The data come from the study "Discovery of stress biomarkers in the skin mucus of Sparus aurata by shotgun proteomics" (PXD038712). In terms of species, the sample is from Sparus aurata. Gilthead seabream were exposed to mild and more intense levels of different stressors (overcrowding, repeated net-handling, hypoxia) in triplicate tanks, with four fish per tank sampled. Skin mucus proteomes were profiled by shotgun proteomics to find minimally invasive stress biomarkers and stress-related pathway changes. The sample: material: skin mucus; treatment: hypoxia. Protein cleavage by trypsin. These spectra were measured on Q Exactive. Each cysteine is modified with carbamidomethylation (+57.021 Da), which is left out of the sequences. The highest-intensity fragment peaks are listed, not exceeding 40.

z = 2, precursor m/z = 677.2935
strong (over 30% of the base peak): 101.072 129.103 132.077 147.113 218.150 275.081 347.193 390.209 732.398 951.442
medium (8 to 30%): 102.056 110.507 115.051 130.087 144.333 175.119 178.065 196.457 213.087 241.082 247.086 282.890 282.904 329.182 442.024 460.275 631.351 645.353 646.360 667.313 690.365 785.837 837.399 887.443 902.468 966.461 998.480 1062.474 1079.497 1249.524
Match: NCQNM[Oxidation]TEIEAK
Match confidence: high, 99%
Elemental formula: C52H88N16O22S2
Theoretical neutral mass: 1352.5701 Da
Backbone bonds with an ion: 8 of 10
Protein: Talin 1 (TLN1, A0A671YKR0)
Measured neutral mass: 1352.572 Da
Residues the ladder does not order: N1-C2, T6-E7
Explained peaks:
275.081 → b2
147.113 → y1
218.150 → y2
951.442 → y8
347.193 → y3
101.072 → Q immonium
129.103 → y1-H2O
690.365 → y6
460.275 → y4
329.182 → y3-H2O
887.443 → y8-CH4SO
1062.474 → y9-NH3
130.087 → y1-NH3
247.086 → a2
837.399 → y7
102.056 → E immonium
1079.497 → y9